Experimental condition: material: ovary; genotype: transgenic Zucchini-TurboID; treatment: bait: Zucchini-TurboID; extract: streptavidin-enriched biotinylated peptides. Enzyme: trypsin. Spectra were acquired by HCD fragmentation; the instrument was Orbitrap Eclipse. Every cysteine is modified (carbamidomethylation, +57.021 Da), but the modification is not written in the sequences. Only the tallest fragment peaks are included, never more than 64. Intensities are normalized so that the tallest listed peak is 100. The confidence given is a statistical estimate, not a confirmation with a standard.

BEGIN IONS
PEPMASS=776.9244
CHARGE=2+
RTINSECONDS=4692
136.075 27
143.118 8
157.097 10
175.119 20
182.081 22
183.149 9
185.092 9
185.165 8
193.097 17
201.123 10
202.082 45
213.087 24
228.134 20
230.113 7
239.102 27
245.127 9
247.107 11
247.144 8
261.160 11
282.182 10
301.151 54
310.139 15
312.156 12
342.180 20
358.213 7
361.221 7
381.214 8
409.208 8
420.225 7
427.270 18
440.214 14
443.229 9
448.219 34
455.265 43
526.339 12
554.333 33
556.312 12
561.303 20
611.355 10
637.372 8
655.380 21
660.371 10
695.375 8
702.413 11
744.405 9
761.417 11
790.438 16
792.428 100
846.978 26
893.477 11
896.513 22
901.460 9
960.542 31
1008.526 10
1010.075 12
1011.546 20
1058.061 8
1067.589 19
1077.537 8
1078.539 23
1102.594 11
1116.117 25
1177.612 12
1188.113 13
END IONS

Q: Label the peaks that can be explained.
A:
  792.428 y7
  301.151 b3
  202.082 b2
  455.265 PPFI internal
  448.219 b4
  554.333 PPFIV internal
  239.102 y2
  136.075 immonium Y
  182.081 y1
  561.303 b5
  342.180 PPF internal
  893.477 y8
  761.417 b7
  1102.594 b10
  660.371 b6
  611.355 PPFIVG internal
  443.229 TPPF internal
  695.375 y6
  420.225 a4
  358.213 PFI internal

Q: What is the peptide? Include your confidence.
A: SNVFIVTPPFIVGY, 99%

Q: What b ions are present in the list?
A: b2, b3, b4, b5, b6, b7 and b10.

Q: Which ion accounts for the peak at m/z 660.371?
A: Identity of m/z 660.371: b6 - the first 6 residues (SNVFIV), charge 1+.

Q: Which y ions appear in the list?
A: y1, y2, y6, y7 and y8.

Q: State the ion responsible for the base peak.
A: m/z 792.428 is due to y7, that is, the last 7 residues (PPFIVGY), charge 1+.